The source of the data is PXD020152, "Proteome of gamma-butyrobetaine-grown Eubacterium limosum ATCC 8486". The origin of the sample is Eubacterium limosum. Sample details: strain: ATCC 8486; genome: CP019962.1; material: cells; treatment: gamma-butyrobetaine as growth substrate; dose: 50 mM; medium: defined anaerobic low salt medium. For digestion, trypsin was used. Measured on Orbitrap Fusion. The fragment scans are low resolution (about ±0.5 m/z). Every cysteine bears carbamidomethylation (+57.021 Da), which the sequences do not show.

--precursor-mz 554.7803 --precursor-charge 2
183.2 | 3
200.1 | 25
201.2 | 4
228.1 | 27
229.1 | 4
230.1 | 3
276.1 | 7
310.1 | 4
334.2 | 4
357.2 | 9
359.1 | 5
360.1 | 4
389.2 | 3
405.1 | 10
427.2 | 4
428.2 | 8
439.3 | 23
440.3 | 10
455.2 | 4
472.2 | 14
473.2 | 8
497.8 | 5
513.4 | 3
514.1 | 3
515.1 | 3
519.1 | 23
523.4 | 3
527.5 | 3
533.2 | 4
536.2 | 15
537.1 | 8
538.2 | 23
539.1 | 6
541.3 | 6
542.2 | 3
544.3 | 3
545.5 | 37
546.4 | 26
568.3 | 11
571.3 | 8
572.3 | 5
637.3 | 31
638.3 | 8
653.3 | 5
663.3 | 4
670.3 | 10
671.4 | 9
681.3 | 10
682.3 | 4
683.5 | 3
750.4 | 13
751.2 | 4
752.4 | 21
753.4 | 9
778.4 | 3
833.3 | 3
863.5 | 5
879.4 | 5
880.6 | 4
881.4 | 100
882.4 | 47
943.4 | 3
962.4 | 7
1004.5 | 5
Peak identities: 310.1 y2 +YK | 439.3 y3 +E | 568.3 y4 +E | 681.3 y5 +L | 752.4 y6 +A | 881.4 y7 +E | 497.8 y8^2+ +I | 228.1 b2 +NI | 357.2 b3 +E | 428.2 b4 +A | 541.3 b5 +L | 670.3 b6 +E | 962.4 b8 +EY | 663.3 y5-H2O | 863.5 y7-H2O | 653.3 b6-NH3 | 200.1 a2 | 545.5 prec-H2O^2+ | 542.2 b5 13C | 682.3 y5 13C | 753.4 y6 13C | 882.4 y7 13C
Leading candidate: NIEALEEYK
Reliability: almost certain
Not ruled out: n/a
Molecular formula: C49H77N11O18
Mass error: +1.1 ppm
Matched intensity: 55%
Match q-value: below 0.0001
Measured neutral mass: 1107.546 Da
Order not shown by the fragments: none